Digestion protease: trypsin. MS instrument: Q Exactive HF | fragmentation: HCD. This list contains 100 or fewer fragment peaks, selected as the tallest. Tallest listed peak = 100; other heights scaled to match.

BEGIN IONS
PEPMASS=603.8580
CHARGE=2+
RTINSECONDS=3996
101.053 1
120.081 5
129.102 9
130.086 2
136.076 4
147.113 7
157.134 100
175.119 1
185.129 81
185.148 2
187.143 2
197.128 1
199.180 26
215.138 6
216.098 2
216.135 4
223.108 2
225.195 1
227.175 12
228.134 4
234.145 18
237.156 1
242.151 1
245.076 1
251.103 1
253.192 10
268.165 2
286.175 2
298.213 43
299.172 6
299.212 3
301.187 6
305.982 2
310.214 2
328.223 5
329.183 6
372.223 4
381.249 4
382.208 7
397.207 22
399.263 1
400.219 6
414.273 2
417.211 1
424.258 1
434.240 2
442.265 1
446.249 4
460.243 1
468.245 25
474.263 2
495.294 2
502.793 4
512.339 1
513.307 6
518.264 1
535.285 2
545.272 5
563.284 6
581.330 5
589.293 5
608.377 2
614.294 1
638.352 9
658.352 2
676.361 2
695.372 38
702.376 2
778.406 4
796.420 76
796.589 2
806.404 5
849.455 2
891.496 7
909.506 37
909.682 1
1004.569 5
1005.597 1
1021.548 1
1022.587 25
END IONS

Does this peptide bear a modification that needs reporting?
Negative.

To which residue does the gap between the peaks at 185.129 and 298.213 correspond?
A difference of 113.084 is observed; it matches leucine or isoleucine (L/I), residue mass 113.084.

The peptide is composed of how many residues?
It contains 12 residues.

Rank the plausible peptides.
{"AILLTGGIAYSK": "99%"}

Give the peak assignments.
157.134 a(2)+; 185.129 b(2)+; 796.420 y(8)+; 298.213 b(3)+; 695.372 y(7)+; 909.506 y(9)+; 199.180 int. IL-CO; 468.245 y(4)+; 1022.587 y(10)+; 397.207 y(3)+; 234.145 y(2)+; 227.175 int. IL; 638.352 y(6)+; 129.102 y(1)-H2O+; 147.113 y(1)+; 891.496 y(9)-H2O+; 299.172 int. GGIA; 215.138 int. LT; 329.183 int. LTGG; 328.223 int. LLT; 581.330 y(5)+; 1004.569 y(10)-H2O+; 216.135 y(2)-H2O+; 136.076 Y immonium; 228.134 int. GGI; 502.793 y(10)-H2O++; 446.249 y(9)-H2O++; 778.406 y(8)-H2O+; 216.098 int. TGG; 608.377 b(7)-H2O+; 223.108 int. YS-CO; 310.214 int. LLT-H2O; 130.086 y(1)-NH3+; 187.143 int. LT-CO; 242.151 int. GIA; 251.103 int. YS; 512.339 b(5)+; 197.128 int. LT-H2O